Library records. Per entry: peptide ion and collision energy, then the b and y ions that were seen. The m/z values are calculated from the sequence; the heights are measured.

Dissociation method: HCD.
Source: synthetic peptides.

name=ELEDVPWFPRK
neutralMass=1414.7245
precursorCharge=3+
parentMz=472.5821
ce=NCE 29
m/e Height Annotation
147.113 1 y1
200.637 1 y3(2+)
243.134 2 b2
274.171 1 y4(2+)
303.214 1 y2
367.211 2 y5(2+)
400.267 18 y3
415.737 100 y6(2+)
465.271 10 y7(2+)
487.203 1 b4
522.785 5 y8(2+)
547.335 23 y4
587.306 13 y9(2+)
733.414 18 y5
830.467 37 y6
929.536 1 y7
1044.562 1 y8
$$$$

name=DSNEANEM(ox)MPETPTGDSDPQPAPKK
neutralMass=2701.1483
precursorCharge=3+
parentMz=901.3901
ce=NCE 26
m/e Height Annotation
203.066 11 b2
372.261 23 y3
383.235 36 y7(2+)
446.152 38 b4
517.189 20 b5
540.350 37 y5
669.338 64 y13(2+)
719.862 24 y14(2+)
760.274 14 b7
765.462 67 y7
832.910 100 y16(2+)
898.430 46 y17(2+)
971.948 30 y18(2+)
1093.491 76 y20(2+)
1129.009 81 y21(2+)
1337.670 34 y13
$$$$

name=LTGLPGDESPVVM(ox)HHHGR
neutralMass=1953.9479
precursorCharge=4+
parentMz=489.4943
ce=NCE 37
m/e Height Annotation
175.119 40 y1
215.139 34 b2
232.140 40 y2
253.633 10 y4(2+)
272.160 45 b3
322.162 30 y5(2+)
362.519 23 y9(3+)
369.199 85 y3
385.245 22 b4
395.680 16 y6(2+)
445.214 66 y7(2+)
494.748 46 y8(2+)
506.258 84 y4
524.244 21 y14(3+)
543.275 100 y9(2+)
586.791 23 y10(2+)
643.317 75 y5
651.312 9 y11(2+)
654.346 12 b7
708.826 8 y12(2+)
737.336 29 y13(2+)
783.388 7 b8
785.863 10 y14(2+)
790.353 23 y6
889.421 20 y7
1085.542 11 y9
$$$$

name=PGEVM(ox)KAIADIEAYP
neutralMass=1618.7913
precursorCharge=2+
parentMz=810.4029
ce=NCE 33
m/e Height Annotation
116.071 94 y1
155.081 9 b2
279.134 96 y2
284.124 26 b3
365.184 4 b7(2+)
383.193 29 b4
421.726 3 b8(2+)
457.244 11 b9(2+)
514.758 100 b10(2+)
530.228 34 b5
571.300 33 b11(2+)
635.821 50 b12(2+)
658.323 27 b6
671.340 56 b13(2+)
729.360 39 b7
842.444 29 b8
913.481 28 b9
1028.508 38 b10
1141.592 11 b11
1270.635 11 b12
1341.672 24 b13
1504.735 3 b14
$$$$